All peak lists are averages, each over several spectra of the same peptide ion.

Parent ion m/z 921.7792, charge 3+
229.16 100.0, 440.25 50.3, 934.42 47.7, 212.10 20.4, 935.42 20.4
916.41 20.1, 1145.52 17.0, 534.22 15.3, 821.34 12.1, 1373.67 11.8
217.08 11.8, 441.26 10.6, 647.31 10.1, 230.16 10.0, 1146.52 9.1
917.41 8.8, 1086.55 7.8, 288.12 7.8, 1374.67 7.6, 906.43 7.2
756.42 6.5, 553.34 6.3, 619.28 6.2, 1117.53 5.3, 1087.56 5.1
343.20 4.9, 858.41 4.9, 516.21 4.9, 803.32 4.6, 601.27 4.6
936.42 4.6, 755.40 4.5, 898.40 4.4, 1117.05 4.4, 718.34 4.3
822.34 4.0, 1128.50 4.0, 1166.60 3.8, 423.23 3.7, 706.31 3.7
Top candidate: GM[+15.9949]NLVGYDAMAIGNHEFDNPLTVLR (confidence 0.50) / GMNLVGYDAM[+15.9949]AIGNHEFDNPLTVLR (confidence 0.10)
Ions assigned under the best match:
229.16 100.0 ?, 440.25 50.3 ?, 934.42 47.7 ?, 212.10 20.4 ?, 935.42 20.4 ?
916.41 20.1 ?, 1145.52 17.0 ?, 534.22 15.3 ?, 821.34 12.1 ?, 1373.67 11.8 ?
217.08 11.8 b(4)++, 441.26 10.6 ?, 647.31 10.1 ?, 230.16 10.0 ?, 1146.52 9.1 ?
917.41 8.8 ?, 1086.55 7.8 ?, 288.12 7.8 y(2), 1374.67 7.6 ?, 906.43 7.2 ?
756.42 6.5 y(13)++, 553.34 6.3 ?, 619.28 6.2 ?, 1117.53 5.3 y(20)++, 1087.56 5.1 ?
343.20 4.9 ?, 858.41 4.9 ?, 516.21 4.9 ?, 803.32 4.6 ?, 601.27 4.6 y(5)
936.42 4.6 ?, 755.40 4.5 ?, 898.40 4.4 ?, 1117.05 4.4 ?, 718.34 4.3 ?
822.34 4.0 ?, 1128.50 4.0 ?, 1166.60 3.8 y(21)++, 423.23 3.7 ?, 706.31 3.7 ?

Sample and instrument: The sample originates from Escherichia coli. Fragmentation type: HCD. Expect fragment mass errors of up to 0.5 m/z.